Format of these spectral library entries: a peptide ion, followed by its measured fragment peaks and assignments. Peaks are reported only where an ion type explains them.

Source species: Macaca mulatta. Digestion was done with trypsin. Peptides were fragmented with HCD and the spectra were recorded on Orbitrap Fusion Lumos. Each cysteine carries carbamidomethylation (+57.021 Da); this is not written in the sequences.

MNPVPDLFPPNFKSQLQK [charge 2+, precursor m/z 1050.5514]
169.133	317	internal-PV-CO
197.129	76	internal-PV
212.103	32	internal-NP
213.087	89	internal-PD
229.065	30	b2-NH3
246.091	736	b2
257.161	30	y2-H2O
258.146	24	y2-NH3
311.173	107	internal-NPV
315.148	54	a3
326.172	218	internal-PDL
343.145	293	b3
409.207	26	internal-PVPD
414.218	232	a4
425.185	63	b4-NH3
442.213	115	b4
473.242	86	internal-PDLF
584.320	128	internal-PPNFK
593.835	86	y10(2+)
603.347	57	y5
669.364	57	internal-PVPDLF
731.442	33	y6
820.948	33	y14-H2O(2+)
829.950	152	y14(2+)
830.449	187	y14(2+) iso1
878.517	43	y7
914.453	40	b8
1089.605	125	y9
1168.651	49	y10-H2O
1169.631	88	y10-NH3
1186.659	999	y10
1333.727	166	y11
1446.806	65	y12
1641.869	75	y14-NH3
1658.890	762	y14
Assignment confidence: confident, 99%